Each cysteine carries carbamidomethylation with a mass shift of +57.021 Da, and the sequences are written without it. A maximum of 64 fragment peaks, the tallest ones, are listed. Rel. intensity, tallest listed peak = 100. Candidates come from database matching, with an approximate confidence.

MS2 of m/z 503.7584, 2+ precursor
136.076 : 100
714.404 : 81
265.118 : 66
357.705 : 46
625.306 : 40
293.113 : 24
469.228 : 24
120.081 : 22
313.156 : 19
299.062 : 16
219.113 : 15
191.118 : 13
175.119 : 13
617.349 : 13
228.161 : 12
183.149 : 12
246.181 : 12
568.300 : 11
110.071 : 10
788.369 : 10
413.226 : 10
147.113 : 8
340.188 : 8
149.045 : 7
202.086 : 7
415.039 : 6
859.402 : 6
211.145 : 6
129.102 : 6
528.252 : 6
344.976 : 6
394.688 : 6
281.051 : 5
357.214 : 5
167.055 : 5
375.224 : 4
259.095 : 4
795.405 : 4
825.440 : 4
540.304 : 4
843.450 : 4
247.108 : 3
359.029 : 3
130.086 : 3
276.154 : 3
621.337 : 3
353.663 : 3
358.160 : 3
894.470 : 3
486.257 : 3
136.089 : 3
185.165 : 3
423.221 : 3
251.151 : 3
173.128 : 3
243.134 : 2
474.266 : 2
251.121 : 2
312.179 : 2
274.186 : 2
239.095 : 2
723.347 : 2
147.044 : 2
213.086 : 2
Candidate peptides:
- YEPIEEVK [secure]
Monoisotopic mass: 1005.5019 Da
Precursor mass error: +0.4 ppm
Share of listed intensity explained: 62%
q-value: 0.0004
Measured neutral mass: 1005.502 Da
Peak assignments:
y1 +K: 147.11
y2 +V: 246.18
y3 +E: 375.22
y5 +IE: 617.35
y6 +P: 714.40
y6^2+: 357.71
y7 +E: 843.45
b2 +YE: 293.11
y1-H2O: 129.10
y1-NH3: 130.09
y3-H2O: 357.21
y4-H2O: 486.26
y7-H2O: 825.44
y7-H2O^2+: 413.23
a2: 265.12
internal PI-CO: 183.15
internal PI: 211.15
internal IE: 243.13
internal EE: 259.10
internal EPI: 340.19
internal EEV: 358.16
internal EPIE: 469.23
internal PIEEV: 568.30
imm(Y): 136.08

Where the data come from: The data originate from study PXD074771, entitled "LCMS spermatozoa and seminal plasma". Source species: Equus caballus. Sample details: material: spermatozoa (semen pellet). Digestion: trypsin. Recorded with HCD fragmentation (instrument: Q Exactive HF).